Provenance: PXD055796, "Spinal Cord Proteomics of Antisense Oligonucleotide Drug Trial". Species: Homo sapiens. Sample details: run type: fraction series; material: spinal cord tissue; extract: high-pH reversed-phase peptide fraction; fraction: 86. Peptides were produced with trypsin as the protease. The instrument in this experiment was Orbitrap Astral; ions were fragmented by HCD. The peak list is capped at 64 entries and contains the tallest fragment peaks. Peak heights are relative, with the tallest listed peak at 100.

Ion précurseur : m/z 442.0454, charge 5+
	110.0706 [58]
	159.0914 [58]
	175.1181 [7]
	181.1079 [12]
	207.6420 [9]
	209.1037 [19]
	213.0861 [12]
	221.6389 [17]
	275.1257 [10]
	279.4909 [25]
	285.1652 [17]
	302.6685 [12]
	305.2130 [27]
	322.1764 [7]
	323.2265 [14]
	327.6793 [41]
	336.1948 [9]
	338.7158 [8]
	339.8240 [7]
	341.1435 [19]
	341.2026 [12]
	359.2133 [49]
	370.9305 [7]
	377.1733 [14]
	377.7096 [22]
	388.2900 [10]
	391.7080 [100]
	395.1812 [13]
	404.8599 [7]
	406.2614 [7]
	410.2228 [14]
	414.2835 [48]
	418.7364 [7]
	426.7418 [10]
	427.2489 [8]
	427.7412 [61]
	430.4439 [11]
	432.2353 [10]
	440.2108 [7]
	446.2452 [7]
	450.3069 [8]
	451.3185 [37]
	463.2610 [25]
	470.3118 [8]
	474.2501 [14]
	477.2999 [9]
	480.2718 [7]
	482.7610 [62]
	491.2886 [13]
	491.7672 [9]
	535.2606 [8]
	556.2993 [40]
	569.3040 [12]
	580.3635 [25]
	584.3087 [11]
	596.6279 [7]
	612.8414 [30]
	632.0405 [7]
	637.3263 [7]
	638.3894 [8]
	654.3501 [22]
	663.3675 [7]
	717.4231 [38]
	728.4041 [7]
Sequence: [TMTpro]-HPDQVTLWAHHEK[TMTpro]
Conf.: 99%
Modified residues: a TMTpro tag on the N-terminus and a TMTpro tag on K13
Elemental formula: C88[13C]14H154N24[15N]4O26
Precursor error: -1.5 ppm
Explained intensity: 66%
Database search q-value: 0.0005
Source protein: Phospholipase D2 (PLD2, O14939)
Measured neutral mass: 2205.191 Da
Residues whose order the peaks leave open: P2-D3
Peak labels:
* 391.7080 = b4++
* 482.7610 = b6-H2O++
* 427.7412 = y4++
* 110.0706 = imm(H)
* 159.0914 = imm(W)
* 359.2133 = y3++
* 327.6793 = b3++
* 556.2993 = y6++
* 717.4231 = y3
* 451.3185 = y1
* 612.8414 = y7++
* 305.2130 = whole tag
* 580.3635 = y2
* 463.2610 = y5++
* 654.3501 = b3
* 209.1037 = int(AH)
* 341.1435 = int(PDQ)
* 221.6389 = b1++
* 395.1812 = int(WAH)
* 213.0861 = int(PD)
* 181.1079 = int(AH-CO)
* 432.2353 = b5-H2O++
* 275.1257 = int(HH)
* 491.7672 = b6++
* 418.7364 = y4-H2O++
* 440.2108 = int(PDQV)
* 663.3675 = y8++